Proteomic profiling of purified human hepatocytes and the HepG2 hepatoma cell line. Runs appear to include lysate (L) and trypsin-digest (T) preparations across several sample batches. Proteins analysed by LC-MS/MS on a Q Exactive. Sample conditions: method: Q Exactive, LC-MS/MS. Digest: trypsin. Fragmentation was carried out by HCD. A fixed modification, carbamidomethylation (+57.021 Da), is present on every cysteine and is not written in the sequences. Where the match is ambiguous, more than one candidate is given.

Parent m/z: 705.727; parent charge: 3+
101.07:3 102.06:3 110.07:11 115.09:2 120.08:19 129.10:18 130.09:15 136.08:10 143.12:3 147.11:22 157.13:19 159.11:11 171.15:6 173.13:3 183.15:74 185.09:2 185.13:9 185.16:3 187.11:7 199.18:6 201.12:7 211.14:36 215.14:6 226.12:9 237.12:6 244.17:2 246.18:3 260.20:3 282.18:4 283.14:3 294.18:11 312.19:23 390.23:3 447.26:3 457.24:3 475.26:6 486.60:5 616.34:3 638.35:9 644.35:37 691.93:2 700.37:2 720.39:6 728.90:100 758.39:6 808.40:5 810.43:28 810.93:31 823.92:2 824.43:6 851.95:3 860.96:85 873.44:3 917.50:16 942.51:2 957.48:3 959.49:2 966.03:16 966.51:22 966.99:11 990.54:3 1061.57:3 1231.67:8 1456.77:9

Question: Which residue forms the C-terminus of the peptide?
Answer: Lysine, i.e. K.

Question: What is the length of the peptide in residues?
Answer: 20 residues long.

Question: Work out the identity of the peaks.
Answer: y1 (147.11), y2 (246.18), y4 (390.23), y9 (990.54), y10 (1061.57), y12 (1231.67), y12 2+ (616.34), y14 2+ (728.90), y15 2+ (810.43), y16 2+ (860.96), y17 2+ (917.50), y18 2+ (966.03), y18 3+ (644.35), b2 (185.13), b3 (282.18), y1-H2O (129.10), y1-NH3 (130.09), y4-NH3 2+ (187.11), y14-NH3 2+ (720.39), y16-H2O 2+ (851.95), a2 (157.13), internal-PI-CO (183.15), internal-PI (211.14), internal-IT (215.14), internal-PQ (226.12), internal-PQG (283.14), internal-PIT-H2O (294.18), internal-PIT (312.19), internal-PITY (475.26), internal-PITYPQ (700.37), immonium Q (101.07), immonium E (102.06), immonium Y (136.08), y15 2+ iso1 (810.93)

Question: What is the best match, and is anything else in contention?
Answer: LAPITYPQGLAMAREIGSVK [high]